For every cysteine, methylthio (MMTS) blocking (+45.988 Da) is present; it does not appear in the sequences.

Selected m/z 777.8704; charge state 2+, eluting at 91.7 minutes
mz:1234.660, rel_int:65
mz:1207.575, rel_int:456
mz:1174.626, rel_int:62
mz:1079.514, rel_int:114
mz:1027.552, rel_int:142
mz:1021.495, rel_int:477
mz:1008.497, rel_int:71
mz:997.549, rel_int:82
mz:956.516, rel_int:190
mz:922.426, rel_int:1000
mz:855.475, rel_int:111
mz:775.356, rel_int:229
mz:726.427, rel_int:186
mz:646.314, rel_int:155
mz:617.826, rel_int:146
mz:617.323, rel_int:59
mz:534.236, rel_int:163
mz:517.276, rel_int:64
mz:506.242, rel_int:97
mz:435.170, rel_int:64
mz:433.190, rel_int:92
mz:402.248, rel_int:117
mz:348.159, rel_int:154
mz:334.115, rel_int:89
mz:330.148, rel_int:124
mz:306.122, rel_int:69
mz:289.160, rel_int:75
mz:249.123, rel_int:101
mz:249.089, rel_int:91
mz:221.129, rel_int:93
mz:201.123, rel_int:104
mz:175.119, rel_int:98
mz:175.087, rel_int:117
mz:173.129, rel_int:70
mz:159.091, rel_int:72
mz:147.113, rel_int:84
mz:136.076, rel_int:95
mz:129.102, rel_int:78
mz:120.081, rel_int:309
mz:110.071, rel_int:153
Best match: VTM[Oxidation]WVFEEDIGGR (confidence 99%)
Precursor mass error: +5.0 ppm
Source protein: Glycerol-3-phosphate dehydrogenase [NAD(+)], cytoplasmic (Gpd1, O35077)
Position in protein: 36-48
Taxon: Rattus norvegicus
Measured neutral mass: 1553.726 Da
What each peak is: 175.119: y1+, 289.160: y3+, 402.248: y4+, 517.276: y5+, 646.314: y6+, 775.356: y7+, 922.426: y8+, 1021.495: y9+, 1207.575: y10+, 201.123: b2+, 348.159: b3+, 534.236: b4+, 330.148: b3-H2O+, 173.129: a2+, 506.242: a4+, 249.089: internal TM[Oxidation], 433.190: internal M[Oxidation]WV, 435.170: internal TM[Oxidation]W, 120.081: immonium F, 159.091: immonium W

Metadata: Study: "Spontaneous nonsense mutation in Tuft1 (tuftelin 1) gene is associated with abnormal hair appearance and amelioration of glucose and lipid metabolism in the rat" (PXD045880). Species sampled: Rattus norvegicus. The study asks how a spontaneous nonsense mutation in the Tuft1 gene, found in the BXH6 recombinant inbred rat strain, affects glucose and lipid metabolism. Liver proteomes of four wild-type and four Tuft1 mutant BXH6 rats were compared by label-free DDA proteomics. Digestion: trypsin. Instrument: Orbitrap Exploris 480, HCD.